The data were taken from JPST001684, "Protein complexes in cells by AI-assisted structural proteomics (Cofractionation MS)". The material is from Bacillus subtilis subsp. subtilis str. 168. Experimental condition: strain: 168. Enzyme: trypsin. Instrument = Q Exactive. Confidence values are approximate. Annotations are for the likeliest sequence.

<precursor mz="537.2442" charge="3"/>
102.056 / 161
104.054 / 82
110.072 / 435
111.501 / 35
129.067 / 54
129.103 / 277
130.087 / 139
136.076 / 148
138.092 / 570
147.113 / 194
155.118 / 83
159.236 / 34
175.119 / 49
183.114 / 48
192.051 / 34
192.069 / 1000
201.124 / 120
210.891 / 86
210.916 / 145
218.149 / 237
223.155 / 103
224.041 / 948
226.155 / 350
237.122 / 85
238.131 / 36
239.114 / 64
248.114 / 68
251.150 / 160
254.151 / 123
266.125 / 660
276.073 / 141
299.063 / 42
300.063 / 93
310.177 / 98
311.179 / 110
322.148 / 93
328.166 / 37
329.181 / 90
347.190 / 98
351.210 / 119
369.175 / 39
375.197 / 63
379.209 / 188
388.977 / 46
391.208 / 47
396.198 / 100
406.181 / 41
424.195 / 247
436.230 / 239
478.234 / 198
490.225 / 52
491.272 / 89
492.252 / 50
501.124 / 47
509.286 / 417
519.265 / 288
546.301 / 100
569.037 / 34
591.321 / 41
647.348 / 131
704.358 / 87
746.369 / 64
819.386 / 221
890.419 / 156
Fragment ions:
110.072 → H immonium
129.103 → y1-H2O+
424.195 → b4+
218.149 → y2+
478.234 → y4+
147.113 → y1+
102.056 → E immonium
136.076 → Y immonium
130.087 → y1-NH3+
201.124 → y2-NH3+
396.198 → a4+
347.190 → y3+
329.181 → y3-H2O+
104.054 → M immonium
406.181 → b4-H2O+
591.321 → y5+
Sequence: GQTHYSSEEIMEAK, probability 90%
Modifications: none; Theoretical neutral mass: 1608.7090 Da; Error: +1.1 ppm; Intensity explained: 25%; Bonds covered: 6 of 13; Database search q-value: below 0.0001